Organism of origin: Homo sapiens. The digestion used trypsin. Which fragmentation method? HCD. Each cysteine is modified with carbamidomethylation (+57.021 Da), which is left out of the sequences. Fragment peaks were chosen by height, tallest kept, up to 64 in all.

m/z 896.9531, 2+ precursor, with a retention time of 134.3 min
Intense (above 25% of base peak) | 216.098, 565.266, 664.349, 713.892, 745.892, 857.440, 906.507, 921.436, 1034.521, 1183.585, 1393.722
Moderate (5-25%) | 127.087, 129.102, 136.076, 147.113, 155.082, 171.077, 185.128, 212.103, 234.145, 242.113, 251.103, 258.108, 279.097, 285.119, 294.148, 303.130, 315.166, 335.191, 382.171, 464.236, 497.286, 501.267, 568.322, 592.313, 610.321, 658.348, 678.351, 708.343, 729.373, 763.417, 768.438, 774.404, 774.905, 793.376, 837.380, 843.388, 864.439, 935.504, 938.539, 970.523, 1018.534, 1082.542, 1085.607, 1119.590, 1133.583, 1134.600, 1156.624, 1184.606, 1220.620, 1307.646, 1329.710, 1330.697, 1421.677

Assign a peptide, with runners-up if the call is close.
GTSGPPLTM(+15.99)ATVSLETSK
Confidence: confident

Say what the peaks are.
y(14)^2 745.892, y(13) 1393.722, y(6) 664.349, y(14)-CH4SO^2 713.892, y(11) 1183.585, y(1) 147.113, b(4)-H2O 285.119, y(3) 335.191, y(15)^2 iso1 774.905, y(4) 464.236, y(2) 234.145, y(9) 935.504, b(7) 610.321, y(1)-H2O 129.102, y(10) 1082.542, b(4) 303.130, y(10)-CH4SO 1018.534, y(15)^2 774.404, b(5)-H2O 382.171, y(11)-CH4SO 1119.590, internal-SGP 242.113, y(7) 763.417, b(7)-H2O 592.313

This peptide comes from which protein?
Leukosialin (SPN, P16150), residues 163 to 180.

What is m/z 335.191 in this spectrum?
m/z 335.191 is identified as y(3), representing the last 3 residues (TSK), charge 1+.

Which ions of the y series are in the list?
y1, y2, y3, y4, y6, y7, y9, y10, y11, y13, y14 and y15.